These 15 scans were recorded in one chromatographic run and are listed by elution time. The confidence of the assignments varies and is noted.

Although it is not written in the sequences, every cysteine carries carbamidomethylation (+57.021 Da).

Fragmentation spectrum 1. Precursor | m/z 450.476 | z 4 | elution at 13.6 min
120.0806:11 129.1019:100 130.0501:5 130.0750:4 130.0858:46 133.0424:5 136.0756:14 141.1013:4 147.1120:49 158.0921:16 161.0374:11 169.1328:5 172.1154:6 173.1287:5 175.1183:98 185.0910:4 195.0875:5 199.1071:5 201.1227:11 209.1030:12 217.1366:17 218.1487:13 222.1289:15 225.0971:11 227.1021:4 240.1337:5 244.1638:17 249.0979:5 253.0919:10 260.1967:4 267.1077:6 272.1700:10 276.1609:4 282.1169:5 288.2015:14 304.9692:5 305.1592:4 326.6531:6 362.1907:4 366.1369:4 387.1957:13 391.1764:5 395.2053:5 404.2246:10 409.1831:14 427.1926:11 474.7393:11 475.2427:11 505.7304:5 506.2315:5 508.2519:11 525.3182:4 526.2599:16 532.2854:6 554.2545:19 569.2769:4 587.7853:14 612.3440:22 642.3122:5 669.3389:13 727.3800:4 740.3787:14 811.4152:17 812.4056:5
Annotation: 175.1183 (y_1 +R) | 404.2246 (y_4 +GAT) | 532.2854 (y_5 +Q) | 669.3389 (y_6 +H) | 740.3787 (y_7 +A) | 811.4152 (y_8 +A) | 474.7393 (y_9++ +H) | 587.7853 (y_11++ +PE) | 225.0971 (b_2 +HS) | 427.1926 (b_4 +TT) | 526.2599 (b_5 +V) | 158.0921 (y_1-NH3) | 130.0750 (y_2-NH3++) | 387.1957 (y_4-NH3) | 409.1831 (b_4-H2O) | 508.2519 (b_5-H2O) | 506.2315 (internal PEHAA) | 475.2427 (y_9++ 13C)
Proposed peptide: HSTTVVPEHAAHQGATR
Match confidence: 0.99

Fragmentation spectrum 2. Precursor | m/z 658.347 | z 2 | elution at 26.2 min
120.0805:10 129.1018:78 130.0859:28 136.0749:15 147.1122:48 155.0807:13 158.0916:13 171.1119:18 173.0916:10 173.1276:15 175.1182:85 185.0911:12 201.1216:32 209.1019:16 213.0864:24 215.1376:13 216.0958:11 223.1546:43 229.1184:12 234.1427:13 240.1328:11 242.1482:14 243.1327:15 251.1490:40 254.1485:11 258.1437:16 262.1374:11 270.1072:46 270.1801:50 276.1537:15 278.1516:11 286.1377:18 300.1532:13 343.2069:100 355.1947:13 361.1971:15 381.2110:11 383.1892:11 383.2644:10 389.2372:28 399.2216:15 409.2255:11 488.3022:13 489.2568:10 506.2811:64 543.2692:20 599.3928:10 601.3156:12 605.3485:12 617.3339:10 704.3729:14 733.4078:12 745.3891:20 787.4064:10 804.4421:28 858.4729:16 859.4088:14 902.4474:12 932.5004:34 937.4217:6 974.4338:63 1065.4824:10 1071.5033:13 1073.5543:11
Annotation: 175.1182 (y_1 +R) | 409.2255 (y_3 +PH) | 506.2811 (y_4 +P) | 605.3485 (y_5 +V) | 733.4078 (y_6 +Q) | 804.4421 (y_7 +A) | 932.5004 (y_8 +Q) | 213.0864 (b_2 +DP) | 270.1072 (b_3 +G) | 383.1892 (b_4 +L) | 158.0916 (y_1-NH3) | 489.2568 (y_4-NH3) | 185.0911 (a_2) | 355.1947 (a_4)
Proposed peptide: DPGLQAQVPPHR via the M+1 peak
Match confidence: 0.99

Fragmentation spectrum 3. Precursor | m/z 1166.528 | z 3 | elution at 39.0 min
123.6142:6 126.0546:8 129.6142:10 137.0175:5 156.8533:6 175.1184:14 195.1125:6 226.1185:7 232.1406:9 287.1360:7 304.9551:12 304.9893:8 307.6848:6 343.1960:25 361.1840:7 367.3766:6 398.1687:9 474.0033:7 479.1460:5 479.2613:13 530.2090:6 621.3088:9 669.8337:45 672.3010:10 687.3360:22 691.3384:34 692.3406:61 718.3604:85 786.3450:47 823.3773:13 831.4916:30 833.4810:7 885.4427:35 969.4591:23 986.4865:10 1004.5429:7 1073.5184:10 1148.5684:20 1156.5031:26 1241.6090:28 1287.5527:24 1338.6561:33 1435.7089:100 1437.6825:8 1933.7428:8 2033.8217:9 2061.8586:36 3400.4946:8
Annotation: 175.1184 (y_1 +R) | 232.1406 (y_2 +G) | 361.1840 (y_3 +E) | 687.3360 (y_7) | 885.4427 (y_9 +PT) | 986.4865 (y_10 +T) | 1073.5184 (y_11 +S) | 1241.6090 (y_13 +PA) | 621.3088 (y_13++) | 1338.6561 (y_14 +P) | 669.8337 (y_14++) | 1435.7089 (y_15 +P) | 718.3604 (y_15++) | 672.3010 (b_6) | 786.3450 (b_7 +N) | 1156.5031 (b_10 +PCL) | 1287.5527 (b_11 +M) | 2061.8586 (b_19) | 287.1360 (y_6-NH3++) | 969.4591 (y_10-NH3) | 195.1125 (internal PP) | 226.1185 (internal QP)
Proposed peptide: RENNASNPCLMAENSSSAQPPPASTPTPAASEGR via the M+1 peak
Match confidence: 0.90

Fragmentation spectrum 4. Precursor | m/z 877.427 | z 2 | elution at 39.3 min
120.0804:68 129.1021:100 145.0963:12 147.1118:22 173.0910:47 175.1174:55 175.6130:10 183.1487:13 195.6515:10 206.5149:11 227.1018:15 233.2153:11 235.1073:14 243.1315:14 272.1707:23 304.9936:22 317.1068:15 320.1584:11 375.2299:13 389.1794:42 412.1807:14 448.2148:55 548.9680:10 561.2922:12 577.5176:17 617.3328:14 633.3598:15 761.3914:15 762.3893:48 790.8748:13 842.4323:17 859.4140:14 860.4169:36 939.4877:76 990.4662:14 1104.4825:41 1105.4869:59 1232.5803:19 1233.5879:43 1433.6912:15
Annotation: 175.1174 (y_1 +R) | 375.2299 (y_3 +SL) | 617.3328 (y_5 +QN) | 860.4169 (y_7 +QD) | 1104.4825 (y_9 +DE) | 1232.5803 (y_10 +K) | 173.0910 (b_2 +TA) | 320.1584 (b_3 +F) | 389.1794 (b_4-H2O) | 145.0963 (a_2) | 120.0804 (F immonium) | 1105.4869 (y_9 13C) | 1233.5879 (y_10 13C)
Proposed peptide: TAFSLKDEQDQNSLR via the M+2 peak
Match confidence: 0.99

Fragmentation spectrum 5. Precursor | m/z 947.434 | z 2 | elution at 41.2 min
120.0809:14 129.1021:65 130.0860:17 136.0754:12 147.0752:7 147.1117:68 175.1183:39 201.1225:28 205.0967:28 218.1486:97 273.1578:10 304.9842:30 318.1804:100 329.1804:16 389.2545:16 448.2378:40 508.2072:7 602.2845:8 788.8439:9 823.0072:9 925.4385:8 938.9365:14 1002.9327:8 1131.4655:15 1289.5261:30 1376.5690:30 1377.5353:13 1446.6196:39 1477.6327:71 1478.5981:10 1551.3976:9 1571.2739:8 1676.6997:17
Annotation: 147.1117 (y_1 +K) | 218.1486 (y_2 +A) | 448.2378 (y_4 +TE) | 1131.4655 (y_11) | 1289.5261 (y_13 +SA) | 1376.5690 (y_14 +S) | 1477.6327 (y_15 +T) | 788.8439 (y_16++ +V) | 205.0967 (b_2 +FG) | 318.1804 (b_3 +I) | 1446.6196 (b_15) | 1676.6997 (b_17 +TE) | 129.1021 (y_1-H2O) | 130.0860 (y_1-NH3) | 201.1225 (y_2-NH3) | 329.1804 (y_3-H2O) | 938.9365 (parent-NH3++) | 120.0809 (F immonium)
Proposed peptide: FGIVTSSAGTGTTEDTEAK plus a sodium ion in place of a proton (+21.982 Da), site not determined
Match confidence: 0.90

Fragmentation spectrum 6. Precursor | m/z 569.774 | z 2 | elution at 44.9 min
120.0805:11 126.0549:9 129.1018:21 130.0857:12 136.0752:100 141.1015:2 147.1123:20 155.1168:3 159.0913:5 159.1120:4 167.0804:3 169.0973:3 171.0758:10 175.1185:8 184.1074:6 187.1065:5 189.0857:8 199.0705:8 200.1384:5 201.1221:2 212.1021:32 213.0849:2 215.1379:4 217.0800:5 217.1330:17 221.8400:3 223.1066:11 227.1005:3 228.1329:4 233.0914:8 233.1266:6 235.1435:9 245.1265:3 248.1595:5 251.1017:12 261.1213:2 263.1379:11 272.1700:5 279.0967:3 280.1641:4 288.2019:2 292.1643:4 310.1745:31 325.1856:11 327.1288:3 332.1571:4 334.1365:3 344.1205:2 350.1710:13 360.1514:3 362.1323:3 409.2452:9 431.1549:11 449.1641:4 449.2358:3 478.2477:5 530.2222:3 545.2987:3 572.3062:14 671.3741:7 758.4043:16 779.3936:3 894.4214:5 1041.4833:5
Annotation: 147.1123 (y_1 +K) | 310.1745 (y_2 +Y) | 409.2452 (y_3 +V) | 572.3062 (y_4 +Y) | 671.3741 (y_5 +V) | 758.4043 (y_6 +S) | 217.0800 (b_2 +ES) | 129.1018 (y_1-H2O) | 130.0857 (y_1-NH3) | 292.1643 (y_2-H2O) | 199.0705 (b_2-H2O) | 362.1323 (b_3-H2O) | 449.1641 (b_4-H2O) | 189.0857 (a_2) | 159.1120 (internal SV-CO) | 169.0973 (internal SV-H2O) | 187.1065 (internal SV) | 223.1066 (internal SY-CO) | 233.0914 (internal SY-H2O) | 235.1435 (internal VY-CO) | 251.1017 (internal SY) | 263.1379 (internal VY) | 332.1571 (internal YSV-H2O) | 350.1710 (internal YSV) | 449.2358 (internal SVYV) | 136.0752 (Y immonium)
Proposed peptide: ESYSVYVYK via the M+1 peak
Match confidence: 0.90

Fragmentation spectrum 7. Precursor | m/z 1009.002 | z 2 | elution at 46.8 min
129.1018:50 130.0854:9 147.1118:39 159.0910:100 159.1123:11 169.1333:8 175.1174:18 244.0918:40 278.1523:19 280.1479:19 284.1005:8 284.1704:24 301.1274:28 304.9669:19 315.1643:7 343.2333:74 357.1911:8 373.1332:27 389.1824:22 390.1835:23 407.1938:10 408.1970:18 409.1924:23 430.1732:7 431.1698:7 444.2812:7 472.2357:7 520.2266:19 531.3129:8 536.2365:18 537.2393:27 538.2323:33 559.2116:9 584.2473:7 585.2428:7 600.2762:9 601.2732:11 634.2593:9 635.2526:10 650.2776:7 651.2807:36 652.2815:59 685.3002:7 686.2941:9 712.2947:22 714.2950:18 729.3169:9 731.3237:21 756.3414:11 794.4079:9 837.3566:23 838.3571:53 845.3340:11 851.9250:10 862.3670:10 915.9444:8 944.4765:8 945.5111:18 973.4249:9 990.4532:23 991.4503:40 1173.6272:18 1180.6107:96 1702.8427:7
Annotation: 147.1118 (y_1 +K) | 343.2333 (y_3 +PV) | 444.2812 (y_4 +T) | 531.3129 (y_5 +S) | 945.5111 (y_9) | 1173.6272 (y_11 +DI) | 794.4079 (y_15++) | 1702.8427 (y_16 +N(deam)) | 851.9250 (y_16++) | 915.9444 (y_17++ +Q) | 315.1643 (b_3 +SVQ) | 129.1018 (y_1-H2O) | 130.0854 (y_1-NH3) | 159.1123 (a_2)
Proposed peptide: SVQN(deam)GNDKDITAELSTPVK
Match confidence: 0.90

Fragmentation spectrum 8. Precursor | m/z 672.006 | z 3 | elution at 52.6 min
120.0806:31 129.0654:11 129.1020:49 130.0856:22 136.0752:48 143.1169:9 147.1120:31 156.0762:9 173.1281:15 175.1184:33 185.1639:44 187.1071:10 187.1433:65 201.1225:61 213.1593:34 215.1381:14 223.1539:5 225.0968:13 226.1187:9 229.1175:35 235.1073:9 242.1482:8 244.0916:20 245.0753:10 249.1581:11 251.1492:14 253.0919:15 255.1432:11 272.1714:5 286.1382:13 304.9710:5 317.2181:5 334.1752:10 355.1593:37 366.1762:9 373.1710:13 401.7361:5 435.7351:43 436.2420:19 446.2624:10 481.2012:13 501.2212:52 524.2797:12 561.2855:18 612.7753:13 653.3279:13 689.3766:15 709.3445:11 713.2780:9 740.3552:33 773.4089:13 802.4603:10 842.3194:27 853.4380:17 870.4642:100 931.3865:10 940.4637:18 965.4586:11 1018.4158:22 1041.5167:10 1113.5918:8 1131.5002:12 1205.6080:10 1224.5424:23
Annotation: 147.1120 (y_1 +K) | 317.2181 (y_3 +GL) | 446.2624 (y_4 +E) | 561.2855 (y_5 +D) | 689.3766 (y_6 +K) | 802.4603 (y_7 +L) | 401.7361 (y_7++) | 1205.6080 (y_11) | 215.1381 (b_2 +TL) | 129.1020 (y_1-H2O) | 130.0856 (y_1-NH3) | 965.4586 (b_9-NH3) | 187.1433 (a_2)
Proposed peptide: TLN(deam)HLDISSNDLKDEGLK via the M+1 peak
Match confidence: 0.80
Next best: TLNHLDISSN(deam)DLKDEGLK via the M+1 peak (0.05)

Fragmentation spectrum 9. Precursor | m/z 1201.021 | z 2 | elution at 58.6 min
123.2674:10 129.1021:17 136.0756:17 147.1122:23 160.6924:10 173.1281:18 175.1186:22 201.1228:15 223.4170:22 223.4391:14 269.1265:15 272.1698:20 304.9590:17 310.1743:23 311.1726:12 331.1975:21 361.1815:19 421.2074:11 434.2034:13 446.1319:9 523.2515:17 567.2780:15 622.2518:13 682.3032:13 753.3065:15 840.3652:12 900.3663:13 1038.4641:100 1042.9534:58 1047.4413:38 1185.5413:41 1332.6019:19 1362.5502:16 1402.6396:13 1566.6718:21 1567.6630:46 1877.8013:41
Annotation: 147.1122 (y_1 +K) | 310.1743 (y_2 +Y) | 567.2780 (y_4 +EQ) | 682.3032 (y_5 +D) | 840.3652 (y_7 +SA) | 1038.4641 (y_9 +PT) | 1185.5413 (y_10 +F) | 1332.6019 (y_11 +F) | 1042.9534 (y_18++) | 201.1228 (b_2 +TV) | 129.1021 (y_1-H2O) | 421.2074 (y_3-NH3) | 900.3663 (y_15-NH3++) | 173.1281 (a_2) | 622.2518 (internal PGNSEH) | 136.0756 (Y immonium)
Proposed peptide: TVDPGNSEHMFFPTSADEQYK via the M+1 peak
Match confidence: 0.99

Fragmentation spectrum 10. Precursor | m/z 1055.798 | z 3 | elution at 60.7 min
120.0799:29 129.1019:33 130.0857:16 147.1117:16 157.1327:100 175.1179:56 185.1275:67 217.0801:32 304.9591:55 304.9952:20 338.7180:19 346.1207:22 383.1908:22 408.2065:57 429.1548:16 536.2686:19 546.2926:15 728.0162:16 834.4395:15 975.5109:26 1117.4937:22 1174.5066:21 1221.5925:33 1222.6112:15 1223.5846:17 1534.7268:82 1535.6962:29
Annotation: 147.1117 (y_1 +K) | 408.2065 (y_4 +SSS) | 536.2686 (y_5 +Q) | 834.4395 (y_8 +NAL) | 546.2926 (y_10++ +KE) | 1174.5066 (y_23++) | 185.1275 (b_2 +AL) | 129.1019 (y_1-H2O) | 130.0857 (y_1-NH3) | 1534.7268 (y_15-H2O) | 1535.6962 (y_15-NH3) | 383.1908 (b_4-H2O) | 157.1327 (a_2) | 217.0801 (internal SE) | 346.1207 (internal SEE) | 120.0799 (F immonium)
Proposed peptide: ALSEETWDSGFMGNSSSTADKENALQSSSK via the M+1 peak
Match confidence: 0.55
Next best: none of these (0.45)

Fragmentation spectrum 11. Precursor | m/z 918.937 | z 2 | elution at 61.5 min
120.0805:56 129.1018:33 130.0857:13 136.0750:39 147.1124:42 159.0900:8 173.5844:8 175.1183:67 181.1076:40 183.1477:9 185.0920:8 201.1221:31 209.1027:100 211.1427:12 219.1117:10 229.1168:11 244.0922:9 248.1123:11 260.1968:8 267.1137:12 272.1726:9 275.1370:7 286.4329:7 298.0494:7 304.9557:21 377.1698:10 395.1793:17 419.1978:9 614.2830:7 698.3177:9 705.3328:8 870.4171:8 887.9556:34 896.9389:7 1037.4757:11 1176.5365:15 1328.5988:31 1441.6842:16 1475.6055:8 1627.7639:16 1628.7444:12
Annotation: 175.1183 (y_1 +R) | 1037.4757 (y_8) | 1328.5988 (y_10 +YQ) | 1441.6842 (y_11 +L) | 1627.7639 (y_12 +W) | 209.1027 (b_2 +HA) | 395.1793 (b_3 +W) | 870.4171 (b_7) | 377.1698 (b_3-H2O) | 181.1076 (a_2) | 120.0805 (F immonium) | 136.0750 (Y immonium) | 159.0900 (W immonium)
Proposed peptide: HAWLYQAEEEFEKR via the M+1 peak
Match confidence: 0.90

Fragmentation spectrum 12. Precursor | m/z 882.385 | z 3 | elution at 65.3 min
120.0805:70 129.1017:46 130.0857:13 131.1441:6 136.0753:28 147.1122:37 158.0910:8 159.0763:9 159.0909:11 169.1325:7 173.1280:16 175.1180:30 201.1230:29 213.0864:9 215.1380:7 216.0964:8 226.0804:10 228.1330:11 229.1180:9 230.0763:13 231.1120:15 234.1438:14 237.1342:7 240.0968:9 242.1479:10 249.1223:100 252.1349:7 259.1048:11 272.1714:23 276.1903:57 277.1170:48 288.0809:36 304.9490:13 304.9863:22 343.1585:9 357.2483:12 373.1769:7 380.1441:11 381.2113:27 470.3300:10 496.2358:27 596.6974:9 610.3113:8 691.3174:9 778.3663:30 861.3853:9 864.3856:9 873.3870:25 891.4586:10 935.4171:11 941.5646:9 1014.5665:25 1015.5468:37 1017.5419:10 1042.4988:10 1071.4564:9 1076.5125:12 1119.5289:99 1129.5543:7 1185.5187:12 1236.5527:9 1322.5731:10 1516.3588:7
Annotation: 147.1122 (y_1 +K) | 234.1438 (y_2 +S) | 381.2113 (y_3 +F) | 496.2358 (y_4 +D) | 1185.5187 (y_10) | 1322.5731 (y_11 +H) | 935.4171 (y_16++) | 277.1170 (b_2 +EF) | 129.1017 (y_1-H2O) | 130.0857 (y_1-NH3) | 259.1048 (b_2-H2O) | 249.1223 (a_2) | 288.0809 (internal N(deam)GD) | 120.0805 (F immonium)
Proposed peptide: EFLN(deam)GDVFSQNAHSCQNTVDFSK
Match confidence: 0.65
Next best: EFLNGDVFSQN(deam)AHSCQNTVDFSK (0.20); EFLNGDVFSQ(deam)NAHSCQNTVDFSK (0.05)

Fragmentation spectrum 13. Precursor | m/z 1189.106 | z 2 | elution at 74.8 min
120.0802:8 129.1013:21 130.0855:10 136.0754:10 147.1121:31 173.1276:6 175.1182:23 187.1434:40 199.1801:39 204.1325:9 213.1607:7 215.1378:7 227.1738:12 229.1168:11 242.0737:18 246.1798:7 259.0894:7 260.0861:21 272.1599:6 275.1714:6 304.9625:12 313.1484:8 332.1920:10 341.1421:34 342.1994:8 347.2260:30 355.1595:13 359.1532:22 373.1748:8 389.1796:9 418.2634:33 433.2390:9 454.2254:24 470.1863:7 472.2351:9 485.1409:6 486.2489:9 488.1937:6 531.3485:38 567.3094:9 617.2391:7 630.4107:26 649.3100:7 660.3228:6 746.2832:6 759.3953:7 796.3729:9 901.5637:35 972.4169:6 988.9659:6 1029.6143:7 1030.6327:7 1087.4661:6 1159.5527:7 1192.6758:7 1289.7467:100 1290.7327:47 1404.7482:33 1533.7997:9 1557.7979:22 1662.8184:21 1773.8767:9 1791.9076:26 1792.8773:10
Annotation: 147.1121 (y_1 +K) | 246.1798 (y_2 +V) | 347.2260 (y_3 +T) | 418.2634 (y_4 +A) | 531.3485 (y_5 +L) | 630.4107 (y_6 +V) | 901.5637 (y_9 +GTI) | 1029.6143 (y_10 +Q) | 1192.6758 (y_11 +Y) | 1289.7467 (y_12 +P) | 1404.7482 (y_13 +D) | 1533.7997 (y_14 +E) | 1662.8184 (y_15 +E) | 1791.9076 (y_16 +E) | 227.1738 (b_2 +LI) | 342.1994 (b_3 +N(deam)) | 486.2489 (b_5 +GS) | 1087.4661 (b_10) | 129.1013 (y_1-H2O) | 130.0855 (y_1-NH3) | 1773.8767 (y_16-H2O) | 567.3094 (b_6-H2O) | 199.1801 (a_2) | 187.1434 (internal TI-CO) | 215.1378 (internal TI) | 229.1168 (internal IN(deam)) | 242.0737 (internal N(deam)GS-H2O) | 259.0894 (internal EE) | 260.0861 (internal N(deam)GS) | 272.1599 (internal GTI) | 359.1532 (internal N(deam)GSV) | 389.1796 (internal PYQ) | 136.0754 (Y immonium)
Proposed peptide: LIN(deam)GSVEEEDPYQGTIVLATVK via the M+1 peak
Match confidence: 0.90

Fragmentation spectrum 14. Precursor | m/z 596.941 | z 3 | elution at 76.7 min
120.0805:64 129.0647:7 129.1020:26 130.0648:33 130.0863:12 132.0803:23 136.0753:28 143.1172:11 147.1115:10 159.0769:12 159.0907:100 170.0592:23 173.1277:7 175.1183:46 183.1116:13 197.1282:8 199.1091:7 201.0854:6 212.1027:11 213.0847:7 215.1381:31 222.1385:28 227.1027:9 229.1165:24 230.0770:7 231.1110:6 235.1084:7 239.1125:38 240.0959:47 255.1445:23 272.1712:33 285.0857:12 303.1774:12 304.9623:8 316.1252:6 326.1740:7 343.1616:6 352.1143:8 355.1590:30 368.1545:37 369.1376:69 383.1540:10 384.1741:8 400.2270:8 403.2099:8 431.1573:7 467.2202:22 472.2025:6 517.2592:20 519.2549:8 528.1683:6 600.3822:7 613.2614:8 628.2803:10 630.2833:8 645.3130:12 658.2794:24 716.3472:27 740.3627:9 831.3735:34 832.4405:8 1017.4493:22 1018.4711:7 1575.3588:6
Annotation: 175.1183 (y_1 +R) | 272.1712 (y_2 +P) | 403.2099 (y_3 +M) | 517.2592 (y_4 +N) | 645.3130 (y_5 +Q) | 716.3472 (y_6 +A) | 831.3735 (y_7 +D) | 1017.4493 (y_8 +W) | 316.1252 (b_2 +WE) | 431.1573 (b_3 +D) | 658.2794 (b_5 +NI) | 255.1445 (y_2-NH3) | 628.2803 (y_5-NH3) | 528.1683 (b_4-NH3) | 630.2833 (a_5) | 343.1616 (internal DNI) | 472.2025 (internal EDNI) | 159.0907 (W immonium)
Proposed peptide: WEDNIIWDAQNMPR via the M+1 peak
Match confidence: 0.99

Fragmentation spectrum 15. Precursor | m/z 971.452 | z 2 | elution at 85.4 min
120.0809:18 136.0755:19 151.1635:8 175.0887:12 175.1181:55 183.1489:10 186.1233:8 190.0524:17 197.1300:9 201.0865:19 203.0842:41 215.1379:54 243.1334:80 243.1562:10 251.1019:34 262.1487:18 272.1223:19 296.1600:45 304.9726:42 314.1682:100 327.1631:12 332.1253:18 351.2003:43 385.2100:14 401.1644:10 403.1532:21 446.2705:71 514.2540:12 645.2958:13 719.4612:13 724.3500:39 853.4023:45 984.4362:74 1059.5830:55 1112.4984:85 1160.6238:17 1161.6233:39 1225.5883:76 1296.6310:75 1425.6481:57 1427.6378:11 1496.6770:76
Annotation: 175.1181 (y_1 +R) | 262.1487 (y_2 +S) | 446.2705 (y_4 +AL) | 724.3500 (y_6 +YD) | 853.4023 (y_7 +E) | 984.4362 (y_8 +M) | 1112.4984 (y_9 +Q) | 1225.5883 (y_10 +L) | 1296.6310 (y_11 +A) | 1425.6481 (y_12 +E) | 1496.6770 (y_13 +A) | 243.1334 (b_2 +EL) | 314.1682 (b_3 +A) | 645.2958 (b_6 +MAE) | 296.1600 (b_3-H2O) | 215.1379 (a_2) | 175.0887 (internal AM-CO) | 201.0865 (internal AE) | 203.0842 (internal AM) | 272.1223 (internal AEA) | 332.1253 (internal MAE) | 136.0755 (Y immonium)
Proposed peptide: ELAMAEALQMEYDALSR via the M+1 peak
Match confidence: 0.99

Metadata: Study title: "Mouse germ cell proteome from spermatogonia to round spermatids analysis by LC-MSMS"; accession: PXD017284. Derived from Mus musculus. Experimental condition: material: male germ cells; fraction: fraction 1. Digestion of the proteins employed trypsin. Setup: Q Exactive HF, HCD.